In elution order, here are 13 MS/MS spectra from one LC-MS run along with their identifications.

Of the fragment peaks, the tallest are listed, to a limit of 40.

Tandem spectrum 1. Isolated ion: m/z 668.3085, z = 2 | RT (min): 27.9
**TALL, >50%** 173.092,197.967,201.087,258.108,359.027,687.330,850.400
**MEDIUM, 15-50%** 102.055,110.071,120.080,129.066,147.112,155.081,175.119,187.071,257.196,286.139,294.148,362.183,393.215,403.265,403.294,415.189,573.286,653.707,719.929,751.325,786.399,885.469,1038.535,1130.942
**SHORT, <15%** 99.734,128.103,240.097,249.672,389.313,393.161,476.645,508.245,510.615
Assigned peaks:
- 147.112: y1
- 294.148: y2
- 393.215: y3
- 508.245: y4
- 751.325: y6
- 850.400: y7
- 201.087: b2
- 258.108: b3
- 573.286: y5-CH4SO
- 687.330: y6-CH4SO
- 786.399: y7-CH4SO
- 885.469: y8-CH4SO
- 240.097: b3-H2O
- 173.092: a2
- 286.139: internal-GEV
- 102.055: immonium E
Likeliest peptide: AEGEVVNEDVM(ox)K
Conf.: confident
Other candidates: none close
Molecular formula: C54H90N14O23S | Precursor error: +0.0 ppm | Cleavages seen: 8 of 11 | Species: Schistosoma mansoni

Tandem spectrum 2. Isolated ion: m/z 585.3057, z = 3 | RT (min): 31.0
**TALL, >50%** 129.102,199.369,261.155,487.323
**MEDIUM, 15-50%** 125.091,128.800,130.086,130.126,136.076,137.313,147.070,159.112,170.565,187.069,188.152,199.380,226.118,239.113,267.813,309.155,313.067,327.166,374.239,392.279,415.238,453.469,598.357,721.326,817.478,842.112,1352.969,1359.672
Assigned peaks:
- 261.155: y2
- 374.239: y3
- 487.323: y4
- 817.478: y7
- 187.069: b2
- 129.102: y1-H2O
- 130.086: y1-NH3
- 598.357: y5-NH3
- 721.326: b7-H2O
Likeliest peptide: EGSVQHTPTTTQLINK
Conf.: fairly confident
Other candidates: none close
Molecular formula: C74H124N22O27 | Precursor error: -3.1 ppm | Cleavages seen: 5 of 15 | Species: Schistosoma mansoni

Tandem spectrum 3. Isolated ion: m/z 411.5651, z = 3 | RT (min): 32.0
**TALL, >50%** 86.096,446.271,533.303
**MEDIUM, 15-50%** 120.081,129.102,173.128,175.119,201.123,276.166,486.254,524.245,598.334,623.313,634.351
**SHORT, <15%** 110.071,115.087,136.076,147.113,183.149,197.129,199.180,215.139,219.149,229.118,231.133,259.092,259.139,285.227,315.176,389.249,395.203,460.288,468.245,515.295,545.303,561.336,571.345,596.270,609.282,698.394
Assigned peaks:
- 175.119: y1
- 276.166: y2
- 389.249: y3
- 446.271: y4
- 533.303: y5
- 634.351: y6
- 486.254: b4
- 259.139: y2-NH3
- 515.295: y5-H2O
- 468.245: b4-H2O
- 197.129: internal-IT-H2O
- 201.123: internal-VE-CO
- 215.139: internal-IT
- 229.118: internal-VE
- 259.092: internal-EE
- 86.096: immonium L/I
Likeliest peptide: KVEEITSGLTR
Conf.: confident
Other candidates: none close
Molecular formula: C52H93N15O19 | Precursor error: -3.0 ppm | Cleavages seen: 7 of 10 | Species: Schistosoma mansoni

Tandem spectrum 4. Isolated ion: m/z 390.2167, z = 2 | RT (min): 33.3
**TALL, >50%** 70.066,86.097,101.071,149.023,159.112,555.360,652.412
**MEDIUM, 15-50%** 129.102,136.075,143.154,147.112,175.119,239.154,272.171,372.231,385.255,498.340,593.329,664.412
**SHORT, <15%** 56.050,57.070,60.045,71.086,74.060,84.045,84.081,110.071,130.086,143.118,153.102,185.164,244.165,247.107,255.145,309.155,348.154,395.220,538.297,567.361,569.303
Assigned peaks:
- 147.112: y1
- 593.329: y5
- 129.102: y1-H2O
- 130.086: y1-NH3
- 60.045: a1
- 159.112: a2
- 84.045: immonium E-H2O
- 84.081: immonium K-NH3
Likeliest peptide: SVEAFVK
Conf.: fairly confident
Other candidates: none close
Molecular formula: C36H58N8O11 | Precursor error: -4.7 ppm | Cleavages seen: 2 of 6 | Species: Schistosoma mansoni

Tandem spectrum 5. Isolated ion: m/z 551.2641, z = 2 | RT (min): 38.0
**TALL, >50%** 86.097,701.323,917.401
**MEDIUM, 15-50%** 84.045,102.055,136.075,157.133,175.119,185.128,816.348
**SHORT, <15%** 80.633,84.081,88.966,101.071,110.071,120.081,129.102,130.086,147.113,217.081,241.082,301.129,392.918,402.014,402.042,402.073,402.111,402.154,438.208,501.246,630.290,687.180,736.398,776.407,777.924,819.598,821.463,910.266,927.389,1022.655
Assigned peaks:
- 175.119: y1
- 501.246: y3
- 630.290: y4
- 701.323: y5
- 816.348: y6
- 917.401: y7
- 185.128: b2
- 157.133: a2
- 217.081: internal-TD
- 84.045: immonium E-H2O
- 86.097: immonium L/I
- 102.055: immonium E
- 136.075: immonium Y
Likeliest peptide: ALTDAEYYR
Conf.: confident
Other candidates: none close
Molecular formula: C49H72N12O17 | Precursor error: -0.2 ppm | Cleavages seen: 6 of 8 | Species: Schistosoma mansoni

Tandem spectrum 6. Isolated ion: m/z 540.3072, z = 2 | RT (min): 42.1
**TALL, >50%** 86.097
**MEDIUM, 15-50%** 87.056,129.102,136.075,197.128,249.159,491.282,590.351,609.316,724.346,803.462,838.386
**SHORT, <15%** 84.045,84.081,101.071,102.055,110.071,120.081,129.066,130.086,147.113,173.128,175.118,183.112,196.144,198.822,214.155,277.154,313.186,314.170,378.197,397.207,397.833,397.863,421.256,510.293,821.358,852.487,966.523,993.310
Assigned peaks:
- 147.113: y1
- 378.197: y4
- 491.282: y5
- 590.351: y6
- 803.462: y8
- 966.523: y9
- 277.154: b2
- 129.102: y1-H2O
- 130.086: y1-NH3
- 249.159: a2
- 313.186: internal-NVV
- 84.081: immonium K-NH3
- 86.097: immonium L/I
- 87.056: immonium N
- 136.075: immonium Y
Likeliest peptide: LYNVVIGSSK
Conf.: confident
Other candidates: none close
Molecular formula: C49H82N12O15 | Precursor error: -2.2 ppm | Cleavages seen: 6 of 9 | Species: Schistosoma mansoni

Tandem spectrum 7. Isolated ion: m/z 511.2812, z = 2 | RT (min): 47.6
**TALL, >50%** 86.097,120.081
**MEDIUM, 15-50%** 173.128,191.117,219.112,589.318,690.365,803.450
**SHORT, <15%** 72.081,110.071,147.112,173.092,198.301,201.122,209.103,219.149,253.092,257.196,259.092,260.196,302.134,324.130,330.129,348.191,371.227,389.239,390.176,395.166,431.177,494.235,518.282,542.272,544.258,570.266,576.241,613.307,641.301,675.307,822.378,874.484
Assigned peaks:
- 147.112: y1
- 260.196: y2
- 389.239: y3
- 518.282: y4
- 589.318: y5
- 690.365: y6
- 803.450: y7
- 874.484: y8
- 219.112: b2
- 371.227: y3-H2O
- 191.117: a2
- 173.092: internal-TA
- 259.092: internal-EE
- 302.134: internal-TAE
- 330.129: internal-AEE
- 431.177: internal-TAEE
- 86.097: immonium L/I
- 120.081: immonium F
Likeliest peptide: FAITAEELK
Conf.: confident
Other candidates: none close
Molecular formula: C47H76N10O15 | Precursor error: -1.3 ppm | Cleavages seen: 8 of 8 | Species: Schistosoma mansoni

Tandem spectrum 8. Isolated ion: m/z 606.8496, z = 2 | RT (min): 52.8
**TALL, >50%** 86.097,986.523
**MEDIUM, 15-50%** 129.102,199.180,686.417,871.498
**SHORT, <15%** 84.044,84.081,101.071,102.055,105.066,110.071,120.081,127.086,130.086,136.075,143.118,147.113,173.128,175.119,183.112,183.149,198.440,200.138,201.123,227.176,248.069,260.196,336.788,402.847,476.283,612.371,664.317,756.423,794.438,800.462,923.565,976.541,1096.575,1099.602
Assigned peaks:
- 175.119: y1
- 476.283: y4
- 686.417: y6
- 800.462: y7
- 871.498: y8
- 986.523: y9
- 1099.602: y10
- 227.176: b2
- 199.180: a2
- 173.128: internal-SI-CO
- 183.112: internal-SI-H2O
- 201.123: internal-SI
- 86.097: immonium L/I
Likeliest peptide: IIDANPLTSIR
Conf.: confident
Other candidates: none close
Molecular formula: C53H93N15O17 | Precursor error: -2.3 ppm | Cleavages seen: 7 of 10 | Species: Schistosoma mansoni

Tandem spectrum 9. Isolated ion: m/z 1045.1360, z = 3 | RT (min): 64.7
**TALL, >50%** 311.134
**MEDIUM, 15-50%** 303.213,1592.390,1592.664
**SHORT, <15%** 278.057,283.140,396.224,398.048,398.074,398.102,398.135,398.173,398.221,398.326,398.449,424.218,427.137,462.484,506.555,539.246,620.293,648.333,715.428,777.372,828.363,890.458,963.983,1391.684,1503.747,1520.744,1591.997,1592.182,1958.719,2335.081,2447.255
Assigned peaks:
- 303.213: y2
- 648.333: y5
- 777.372: y6
- 890.458: y7
- 1391.684: y11
- 1520.744: y12
- 311.134: b3
- 424.218: b4
- 539.246: b5
- 283.140: a3
- 396.224: a4
Likeliest peptide: (pyro)-QAQIDC(cam)DEAQETLQEQMNKLEETDKR
Conf.: fairly confident
Other candidates: none close
Molecular formula: C126H205N37O52S2 | Precursor error: -3.6 ppm | Cleavages seen: 9 of 25

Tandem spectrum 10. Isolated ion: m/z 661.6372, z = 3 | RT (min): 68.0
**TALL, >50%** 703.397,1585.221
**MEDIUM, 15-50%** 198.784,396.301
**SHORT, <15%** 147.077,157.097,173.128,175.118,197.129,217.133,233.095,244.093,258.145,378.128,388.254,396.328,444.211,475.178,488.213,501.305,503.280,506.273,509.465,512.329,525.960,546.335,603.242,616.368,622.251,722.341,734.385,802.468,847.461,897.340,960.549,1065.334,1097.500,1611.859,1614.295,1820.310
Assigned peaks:
- 388.254: y3
- 503.280: y4
- 616.368: y5
- 703.397: y6
- 802.468: y7
- 378.128: b3
- 475.178: b4
- 622.251: b5
- 444.211: internal-SLDQ
- 488.213: internal-DPFQ
- 603.242: internal-PFQDD
Likeliest peptide: FDDPFQDDSNVSLDQLK
Conf.: confident
Other candidates: none close
Molecular formula: C86H127N21O33 | Precursor error: -0.4 ppm | Cleavages seen: 8 of 16

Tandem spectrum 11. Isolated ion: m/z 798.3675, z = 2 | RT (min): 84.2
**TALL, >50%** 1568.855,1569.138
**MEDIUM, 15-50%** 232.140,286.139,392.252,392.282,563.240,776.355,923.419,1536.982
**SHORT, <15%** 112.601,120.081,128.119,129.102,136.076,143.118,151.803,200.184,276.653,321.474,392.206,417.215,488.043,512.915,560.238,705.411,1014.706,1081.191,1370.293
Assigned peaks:
- 232.140: y2
- 563.240: y5
- 776.355: y7
- 923.419: y8
- 560.238: b5
- 286.139: internal-GID
- 120.081: immonium F
- 136.076: immonium Y
Likeliest peptide: (pyro)-QYGIDLFNVESDGR
Conf.: fairly confident
Other candidates: none close
Molecular formula: C70H102N18O25 | Precursor error: -3.7 ppm | Cleavages seen: 5 of 13

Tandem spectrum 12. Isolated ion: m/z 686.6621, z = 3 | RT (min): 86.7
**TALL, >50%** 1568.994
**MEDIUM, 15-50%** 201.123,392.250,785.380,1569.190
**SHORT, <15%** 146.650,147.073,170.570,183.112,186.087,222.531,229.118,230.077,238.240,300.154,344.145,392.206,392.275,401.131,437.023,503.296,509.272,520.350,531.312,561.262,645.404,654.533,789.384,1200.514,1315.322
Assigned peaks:
- 509.272: y4
- 785.380: y6
- 229.118: b2
- 344.145: b3
- 789.384: b7
- 201.123: a2
- 300.154: internal-DLA
Likeliest peptide: DIDLANFINDAAFEYQAK
Conf.: fairly confident
Other candidates: none close
Molecular formula: C93H136N22O31 | Precursor error: -4.7 ppm | Cleavages seen: 5 of 17 | Species: Schistosoma mansoni

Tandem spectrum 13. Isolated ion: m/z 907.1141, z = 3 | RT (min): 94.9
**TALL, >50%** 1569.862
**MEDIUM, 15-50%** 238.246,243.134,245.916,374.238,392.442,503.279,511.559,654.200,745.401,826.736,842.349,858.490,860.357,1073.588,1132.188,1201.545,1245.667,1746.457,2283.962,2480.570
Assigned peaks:
- 374.238: y3
- 503.279: y4
- 745.401: y6
- 858.490: y7
- 1073.588: y9
- 1245.667: y11
- 860.357: b9
- 1201.545: b12
- 243.134: y4-H2O²⁺
- 842.349: b9-H2O
Likeliest peptide: GGGTDEETIIEVLC(cam)TATNIEIENIK
Conf.: fairly confident
Other candidates: none close
Molecular formula: C114H191N29O45S | Precursor error: -2.4 ppm | Cleavages seen: 8 of 24 | Species: Schistosoma mansoni

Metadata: Biological source: Schistosoma mansoni. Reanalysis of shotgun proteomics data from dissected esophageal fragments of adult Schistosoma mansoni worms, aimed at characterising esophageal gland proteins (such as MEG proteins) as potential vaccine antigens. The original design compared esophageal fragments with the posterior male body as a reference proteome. The sample: material: esophageal fragment of adult worm; time: adult, 45 days after mouse infection. Digestion enzyme: trypsin. MS instrument: Q Exactive HF.